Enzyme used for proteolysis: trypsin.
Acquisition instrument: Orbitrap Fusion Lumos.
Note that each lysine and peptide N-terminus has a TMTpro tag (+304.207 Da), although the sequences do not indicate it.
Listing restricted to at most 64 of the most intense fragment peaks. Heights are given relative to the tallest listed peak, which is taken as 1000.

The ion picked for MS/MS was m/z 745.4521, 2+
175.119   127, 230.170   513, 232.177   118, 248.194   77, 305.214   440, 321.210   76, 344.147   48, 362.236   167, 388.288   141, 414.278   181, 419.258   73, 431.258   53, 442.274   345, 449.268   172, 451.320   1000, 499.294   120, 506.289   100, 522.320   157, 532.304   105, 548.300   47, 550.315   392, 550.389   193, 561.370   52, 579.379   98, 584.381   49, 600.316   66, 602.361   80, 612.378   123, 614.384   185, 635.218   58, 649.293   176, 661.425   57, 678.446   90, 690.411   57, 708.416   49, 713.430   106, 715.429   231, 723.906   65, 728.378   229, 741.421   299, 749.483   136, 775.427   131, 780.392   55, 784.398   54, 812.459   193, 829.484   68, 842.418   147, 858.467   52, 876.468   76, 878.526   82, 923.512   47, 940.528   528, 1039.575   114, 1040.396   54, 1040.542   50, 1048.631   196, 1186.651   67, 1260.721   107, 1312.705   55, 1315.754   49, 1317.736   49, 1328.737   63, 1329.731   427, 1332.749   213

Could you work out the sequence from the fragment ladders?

The precursor m/z of 745.4521 at charge 2+ translates to a neutral mass of 1488.890 Da.

y series, read from the C-terminus, starting from water plus a proton (19.018):
y1 451.320: +432.302 = K(+304.21)
y2 550.389: +99.069 = V
y3 678.446: +128.057 = Q
y4 749.483: +71.037 = A
y5 878.526: +129.043 = E
y7 1048.631: +170.105 = a gap that may be A + V, or G + L/I (this step gives no order)
MH+ exceeds the last y ion by 441.27, corresponding to H with the terminal +304.21

From the N-terminus, the b series, with one proton (1.007) as its origin:
b1 442.274: +441.267 = H with the terminal +304.21
b2 499.294: +57.020 = G
b3 612.378: +113.084 = L/I
b4 741.421: +129.043 = E
b5 812.459: +71.038 = A
From the end of the b ladder to the whole peptide (MH+, less water): 659.43 = a gap, not read here

Spectrum assigned to HGLEAQVK (calc. 1488.891 Da). The steps do not tell L from I, so the letters chosen there are not shown by the ladders.

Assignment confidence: 99%
Fragment ions:
* 305.214 = whole tag
* 414.278 = a(1)
* 431.258 = y(5)-17^2
* 442.274 = b(1)
* 451.320 = y(1)
* 499.294 = b(2)
* 550.389 = y(2)
* 584.381 = a(3)
* 612.378 = b(3)
* 661.425 = y(3)-17
* 678.446 = y(3)
* 713.430 = a(4)
* 741.421 = b(4)
* 749.483 = y(4)
* 812.459 = b(5)
* 878.526 = y(5)
* 1048.631 = y(7)